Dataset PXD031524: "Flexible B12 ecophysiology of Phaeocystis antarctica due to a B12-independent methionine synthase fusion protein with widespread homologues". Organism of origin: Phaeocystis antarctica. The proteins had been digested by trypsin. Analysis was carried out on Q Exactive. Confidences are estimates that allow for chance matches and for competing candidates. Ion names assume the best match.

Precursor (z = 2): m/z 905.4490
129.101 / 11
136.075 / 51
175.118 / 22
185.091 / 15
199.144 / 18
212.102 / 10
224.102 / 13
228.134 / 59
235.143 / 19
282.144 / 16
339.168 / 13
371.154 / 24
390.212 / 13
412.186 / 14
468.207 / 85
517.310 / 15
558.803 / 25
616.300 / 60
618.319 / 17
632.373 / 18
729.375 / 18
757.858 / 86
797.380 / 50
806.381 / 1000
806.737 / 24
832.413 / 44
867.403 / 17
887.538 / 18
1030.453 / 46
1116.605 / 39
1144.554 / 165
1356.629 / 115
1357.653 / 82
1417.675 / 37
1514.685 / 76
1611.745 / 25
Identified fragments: 175.118 y1, 517.310 y5, 832.413 y8, 1144.554 y11, 1514.685 y15, 757.858 y15^2, 1611.745 y16, 806.381 y16^2, 199.144 b2, 797.380 y16-H2O^2, 185.091 PS internal, 282.144 PPS internal, 339.168 PPSG internal, 371.154 PSGE internal, 468.207 PPSGE internal
Ranking: {"VVPPSGEPTNGEEAALSR": 0.90}
Modified residues: none
Theoretical neutral mass: 1808.8905 Da
Explained intensity: 70%
Bonds covered: 6 of 17
From protein: UDP-galactopyranose mutase C-terminal domain-containing protein (PANT1444_LOCUS14182, A0A7S0EXE5)
Organism: Phaeocystis antarctica